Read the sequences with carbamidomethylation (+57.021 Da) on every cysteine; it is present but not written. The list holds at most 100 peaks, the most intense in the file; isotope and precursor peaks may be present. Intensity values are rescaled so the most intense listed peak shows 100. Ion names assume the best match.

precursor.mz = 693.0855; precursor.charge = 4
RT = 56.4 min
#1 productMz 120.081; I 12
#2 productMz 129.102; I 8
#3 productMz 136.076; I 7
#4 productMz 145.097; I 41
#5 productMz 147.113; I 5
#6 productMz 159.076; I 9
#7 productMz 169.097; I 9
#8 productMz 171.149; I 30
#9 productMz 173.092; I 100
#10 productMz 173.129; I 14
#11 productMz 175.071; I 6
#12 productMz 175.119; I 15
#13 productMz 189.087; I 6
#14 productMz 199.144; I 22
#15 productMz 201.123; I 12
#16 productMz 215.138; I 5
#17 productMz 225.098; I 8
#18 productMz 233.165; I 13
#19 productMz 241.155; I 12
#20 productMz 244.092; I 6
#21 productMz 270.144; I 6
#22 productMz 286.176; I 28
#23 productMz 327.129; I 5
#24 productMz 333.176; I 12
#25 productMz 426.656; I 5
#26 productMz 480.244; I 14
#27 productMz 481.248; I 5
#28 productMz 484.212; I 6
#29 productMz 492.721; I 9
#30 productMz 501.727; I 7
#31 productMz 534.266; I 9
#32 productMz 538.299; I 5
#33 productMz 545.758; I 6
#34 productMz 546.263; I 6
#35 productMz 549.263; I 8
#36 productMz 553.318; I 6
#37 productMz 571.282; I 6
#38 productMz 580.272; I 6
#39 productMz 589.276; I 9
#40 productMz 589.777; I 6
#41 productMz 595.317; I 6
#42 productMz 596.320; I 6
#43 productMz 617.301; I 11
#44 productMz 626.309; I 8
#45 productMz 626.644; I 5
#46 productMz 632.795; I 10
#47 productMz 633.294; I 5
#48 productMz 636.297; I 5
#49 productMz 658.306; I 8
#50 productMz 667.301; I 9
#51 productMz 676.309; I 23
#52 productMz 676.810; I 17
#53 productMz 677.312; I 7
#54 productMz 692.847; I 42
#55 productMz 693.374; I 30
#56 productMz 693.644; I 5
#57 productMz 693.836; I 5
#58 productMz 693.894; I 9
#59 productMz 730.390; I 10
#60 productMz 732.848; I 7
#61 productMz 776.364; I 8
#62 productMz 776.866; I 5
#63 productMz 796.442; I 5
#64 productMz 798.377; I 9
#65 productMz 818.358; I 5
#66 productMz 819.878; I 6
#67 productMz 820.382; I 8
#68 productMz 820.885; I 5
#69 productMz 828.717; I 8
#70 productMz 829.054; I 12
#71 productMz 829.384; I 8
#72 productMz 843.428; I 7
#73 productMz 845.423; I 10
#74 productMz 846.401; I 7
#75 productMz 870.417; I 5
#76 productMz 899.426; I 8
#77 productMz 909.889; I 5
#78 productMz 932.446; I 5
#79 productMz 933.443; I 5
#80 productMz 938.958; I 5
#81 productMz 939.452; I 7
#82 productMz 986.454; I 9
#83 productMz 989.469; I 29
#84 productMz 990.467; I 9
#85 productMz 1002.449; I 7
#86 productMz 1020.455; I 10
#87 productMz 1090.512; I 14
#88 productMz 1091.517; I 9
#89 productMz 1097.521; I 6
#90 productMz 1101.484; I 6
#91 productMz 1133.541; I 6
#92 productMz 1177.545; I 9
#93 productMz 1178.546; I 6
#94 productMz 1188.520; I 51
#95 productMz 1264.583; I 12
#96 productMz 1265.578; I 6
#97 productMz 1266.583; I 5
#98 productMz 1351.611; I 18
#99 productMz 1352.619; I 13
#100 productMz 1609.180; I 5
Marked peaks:
147.113  y1+ +K
333.176  y3+ +GE
480.244  y4+ +F
617.301  y5+ +H
730.390  y6+ +L
845.423  y7+ +D
932.446  y8+ +S
989.469  y9+ +G
1090.512  y10+ +T
545.758  y10++
1177.545  y11+ +S
589.276  y11++
1264.583  y12+ +S
632.795  y12++
1351.611  y13+ +S
676.309  y13++
732.848  y14++ +I
776.364  y15++ +S
819.878  y16++ +S
870.417  y17++ +T
828.717  y24+++
173.092  b2+ +TA
286.176  b3+ +L
1020.455  b21++
129.102  y1-H2O+
580.272  y11-H2O++
667.301  y13-H2O++
145.097  a2+
159.076  internal-TG
173.129  internal-SI-CO
175.071  internal-SS
189.087  internal-ST
201.123  internal-SI
571.282  internal-PSK[GG]GS
120.081  imm F
481.248  y4+ iso1
546.263  y10++ iso1
589.777  y11++ iso1
633.294  y12++ iso1
676.810  y13++ iso1
677.312  y13++ iso2
776.866  y15++ iso1
820.382  y16++ iso1
820.885  y16++ iso2
829.054  y24+++ iso1
829.384  y24+++ iso2
933.443  y8+ iso1
990.467  y9+ iso1
1091.517  y10+ iso1
1178.546  y11+ iso1
1265.578  y12+ iso1
1266.583  y12+ iso2
1352.619  y13+ iso1
First choice: TALPSK[GG]GSSSTSSISSSTGSDLHFGEK
How sure: secure
Chemical formula: C114H185N33O47 | Theoretical neutral mass: 2768.3101 Da | Precursor error: +1.0 ppm | Matched intensity: 57% | From protein: non-specific serine/threonine protein kinase (A0A0F7SHA9) | Position in protein: 333-359 | Protein's organism: Phaffia rhodozyma | Measured neutral mass: 2768.313 Da | Order not shown by the fragments: T1-A2, P4-S10, G25-E26

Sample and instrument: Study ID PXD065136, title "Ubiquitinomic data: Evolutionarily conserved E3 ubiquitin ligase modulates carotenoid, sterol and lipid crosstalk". Sample from Phaffia rhodozyma. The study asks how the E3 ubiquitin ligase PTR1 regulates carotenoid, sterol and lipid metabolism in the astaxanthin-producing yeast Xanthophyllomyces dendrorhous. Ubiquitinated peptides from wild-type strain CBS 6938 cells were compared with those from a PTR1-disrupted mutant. The sample: strain: CBS 6938; genotype: wild type; material: cells; time: 12 h culture; extract: K-ε-GG ubiquitin remnant peptide enrichment. enzyme=trypsin. Spectra were recorded on Q Exactive HF-X using HCD fragmentation.